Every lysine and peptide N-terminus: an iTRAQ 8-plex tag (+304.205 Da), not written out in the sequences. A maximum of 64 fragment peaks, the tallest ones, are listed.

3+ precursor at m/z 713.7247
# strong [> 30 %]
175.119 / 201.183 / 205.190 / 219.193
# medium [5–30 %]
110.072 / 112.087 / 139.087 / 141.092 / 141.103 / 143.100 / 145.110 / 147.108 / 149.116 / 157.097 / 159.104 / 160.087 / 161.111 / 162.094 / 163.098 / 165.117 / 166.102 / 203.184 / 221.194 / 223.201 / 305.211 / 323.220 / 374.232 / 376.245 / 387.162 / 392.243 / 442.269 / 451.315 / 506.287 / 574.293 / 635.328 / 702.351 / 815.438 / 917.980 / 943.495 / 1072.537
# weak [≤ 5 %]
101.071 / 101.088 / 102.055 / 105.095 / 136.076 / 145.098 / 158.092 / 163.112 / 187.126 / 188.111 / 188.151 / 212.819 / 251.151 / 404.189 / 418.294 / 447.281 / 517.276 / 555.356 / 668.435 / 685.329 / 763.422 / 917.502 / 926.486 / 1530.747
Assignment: SNEKEQLQGLNDR
Confidence in the match: 0.99
Calculated monoisotopic mass: 2138.1541 Da; Backbone bonds with an ion: 11 of 12; Precursor neutral mass: 2138.152 Da; Order not fixed by the main ion series: N11-D12
Ion assignments:
- y1, 175.119
- y3, 404.189
- y4, 517.276
- y5, 574.293
- y6, 702.351
- y7, 815.438
- y8, 943.495
- y9, 1072.537
- b1, 392.243
- b2, 506.287
- b3, 635.328
- y1-NH3, 158.092
- y3-NH3, 387.162
- y6-NH3, 685.329
- Q immonium, 101.071
- E immonium, 102.055
- R-NH3 immonium, 112.087
- whole tag, 305.211

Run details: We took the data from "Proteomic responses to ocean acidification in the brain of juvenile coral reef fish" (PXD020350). organism=Acanthochromis polyacanthus. Conditions of this sample: material: whole brain; time: juvenile, 5 weeks old; extract: protein, tryptic peptides, SCX fractionated; mixed channels: control and elevated CO2 (short-term, long-term, inter-generational) for sensitive and tolerant parental phenotypes. The protease here was trypsin. MS/MS acquired on Q Exactive HF.